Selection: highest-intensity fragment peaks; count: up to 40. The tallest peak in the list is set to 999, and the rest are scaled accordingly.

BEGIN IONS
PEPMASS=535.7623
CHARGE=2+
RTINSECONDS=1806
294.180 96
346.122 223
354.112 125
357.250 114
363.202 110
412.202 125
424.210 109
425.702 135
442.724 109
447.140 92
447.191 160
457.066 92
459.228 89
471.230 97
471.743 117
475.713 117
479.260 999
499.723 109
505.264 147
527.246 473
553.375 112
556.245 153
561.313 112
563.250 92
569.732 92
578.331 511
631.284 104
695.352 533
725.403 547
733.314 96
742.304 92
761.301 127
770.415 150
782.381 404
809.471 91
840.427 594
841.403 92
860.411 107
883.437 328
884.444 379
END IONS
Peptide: ETDFVGGFAK
Conf.: fairly confident, 90%
Other possibilities: none close
PTMs: none
Formula: C49H71N11O16
Monoisotopic mass: 1069.5080 Da
Error: +1.9 ppm
Share of listed intensity explained: 43%
Cleavages seen: 4 of 9
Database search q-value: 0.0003
Neutral mass: 1069.510 Da
Order not fixed by the main ion series: E1-T2, G6-K10
Labelled peaks:
* 346.12 = b3
* 363.20 = y7 2+
* 412.20 = y8-NH3 2+
* 479.26 = y5
* 527.25 = precursor-NH3 2+
* 578.33 = y6
* 725.40 = y7
* 840.43 = y8

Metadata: Source organism: Brucella abortus. Conditions of this sample: material: cell lysate; extract: Strep-tag affinity pull-down of MpcA (MagStrep XT beads). The protein sample was treated with trypsin for digestion. The peptides were measured on timsTOF Pro.